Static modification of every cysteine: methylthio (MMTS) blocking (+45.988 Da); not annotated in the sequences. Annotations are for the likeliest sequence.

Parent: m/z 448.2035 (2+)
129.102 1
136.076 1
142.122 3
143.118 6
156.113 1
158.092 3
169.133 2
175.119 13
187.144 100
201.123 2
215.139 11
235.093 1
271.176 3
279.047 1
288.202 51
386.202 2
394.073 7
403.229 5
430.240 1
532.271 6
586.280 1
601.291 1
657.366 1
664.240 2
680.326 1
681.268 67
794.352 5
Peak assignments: y1+ +R at 175.12, y2+ +L at 288.20, y3+ +D at 403.23, y4+ +E at 532.27, y5+ +C at 681.27, y6+ +L at 794.35, b2+ +TL at 215.14, y1-NH3+ at 158.09, y2-NH3+ at 271.18, y3-NH3+ at 386.20, y5-NH3+ at 664.24, a2+ at 187.14, internal CE at 279.05, internal CED at 394.07
Match: TLCEDLR [near certain, 99%]
Formula: C35H62N10O13S2
Monoisotopic mass: 894.3939 Da
Share of listed intensity explained: 92%
Backbone bonds with an ion: 6 of 6
Source protein: Putative rRNA methyltransferase (AXG93_1774s1070, A0A176W1Q6)
Location: 324-330
Stretches of unproven order: none

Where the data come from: The sample was obtained from Marchantia polymorpha. Digestion protease: trypsin. Measured on Orbitrap Exploris 480 (HCD).